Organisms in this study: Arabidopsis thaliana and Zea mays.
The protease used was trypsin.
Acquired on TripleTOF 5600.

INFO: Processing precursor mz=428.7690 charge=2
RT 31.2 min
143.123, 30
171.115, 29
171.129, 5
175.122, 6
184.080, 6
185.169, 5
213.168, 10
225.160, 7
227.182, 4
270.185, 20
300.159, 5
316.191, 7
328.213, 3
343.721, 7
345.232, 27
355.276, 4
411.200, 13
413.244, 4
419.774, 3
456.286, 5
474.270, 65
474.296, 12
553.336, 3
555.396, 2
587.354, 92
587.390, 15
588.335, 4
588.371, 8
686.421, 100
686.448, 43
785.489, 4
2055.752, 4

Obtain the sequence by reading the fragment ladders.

The precursor has m/z 428.7690 and charge 2+, which gives a neutral mass of 855.523 Da.

y series, read from the C-terminus, starting from water plus a proton (19.018):
y1 175.122: +156.104 = R
y3 345.232: +170.110 = perhaps A + V, or G + L/I (order unknown)
y4 474.270: +129.038 = E
y5 587.354: +113.084 = L/I
y6 686.421: +99.067 = V
y7 785.489: +99.068 = V
Last y ion to MH+: 71.04 = A

b ions, from the N-terminus, starting at a proton (1.007):
b2 171.115: +170.108 = perhaps A + V, or G + L/I (order unknown)
b3 270.185: +99.070 = V

These steps get as far as AVVLE<gap 170.110>R, leaving the gaps open. Mass does not tell L from I, so L stands for either.

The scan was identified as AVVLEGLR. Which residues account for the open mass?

The gap of 170.110 is GL, calculated 170.106.
The whole peptide comes to 855.518 Da, against 855.523 measured.

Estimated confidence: 0.99
Peak identities:
686.42  y6
587.35  y5
474.27  y4
143.12  a2
171.12  b2
345.23  y3
270.19  b3
343.72  y6++
175.12  y1
300.16  int LEG
785.49  y7
413.24  int LEGL
328.21  y3-NH3
419.77  prec-H2O++